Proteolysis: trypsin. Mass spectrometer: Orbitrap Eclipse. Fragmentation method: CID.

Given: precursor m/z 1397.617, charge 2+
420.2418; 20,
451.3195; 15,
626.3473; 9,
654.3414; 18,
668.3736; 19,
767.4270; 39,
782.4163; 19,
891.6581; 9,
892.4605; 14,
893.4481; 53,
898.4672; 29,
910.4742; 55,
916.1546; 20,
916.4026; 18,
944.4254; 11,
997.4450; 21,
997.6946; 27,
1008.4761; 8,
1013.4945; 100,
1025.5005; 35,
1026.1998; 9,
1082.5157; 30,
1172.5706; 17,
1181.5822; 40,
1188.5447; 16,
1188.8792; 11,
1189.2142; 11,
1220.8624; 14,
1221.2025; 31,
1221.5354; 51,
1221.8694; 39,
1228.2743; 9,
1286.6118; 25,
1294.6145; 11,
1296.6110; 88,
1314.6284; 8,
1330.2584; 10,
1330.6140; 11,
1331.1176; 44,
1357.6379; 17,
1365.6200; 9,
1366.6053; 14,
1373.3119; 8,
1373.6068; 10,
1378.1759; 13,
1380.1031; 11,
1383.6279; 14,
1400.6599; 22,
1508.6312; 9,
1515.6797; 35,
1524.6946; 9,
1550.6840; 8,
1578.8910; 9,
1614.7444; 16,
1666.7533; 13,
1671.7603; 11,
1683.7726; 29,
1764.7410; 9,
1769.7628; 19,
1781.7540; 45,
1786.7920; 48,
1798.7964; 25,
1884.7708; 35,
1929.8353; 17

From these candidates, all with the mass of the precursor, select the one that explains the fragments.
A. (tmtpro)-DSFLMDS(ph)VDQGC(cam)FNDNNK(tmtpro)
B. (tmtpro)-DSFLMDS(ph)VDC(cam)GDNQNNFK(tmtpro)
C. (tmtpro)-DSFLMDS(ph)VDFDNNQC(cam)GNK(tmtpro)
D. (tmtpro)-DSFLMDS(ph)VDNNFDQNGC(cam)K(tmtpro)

The answer is D.

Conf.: 99%
Fragment matches: 1013.4945 b6; 1296.6110 b9-98; 910.4742 y5; 893.4481 y5-17; 1786.7920 b13-98; 1781.7540 y12; 1181.5822 b8-98; 767.4270 b4; 1025.5005 y6; 1515.6797 y10; 1884.7708 b13; 1082.5157 b7-98; 898.4672 b5; 1683.7726 y12-98; 1286.6118 y8; 1798.7964 y13-98; 1400.6599 y9; 420.2418 b1; 668.3736 y3; 782.4163 y4; 654.3414 b3; 1929.8353 y14-98; 1172.5706 y7; 1614.7444 y11; 451.3195 y1; 1383.6279 y9-17; 1671.7603 b12-98; 1524.6946 b11-98; 1508.6312 b10; 626.3473 a3; 1008.4761 y6-17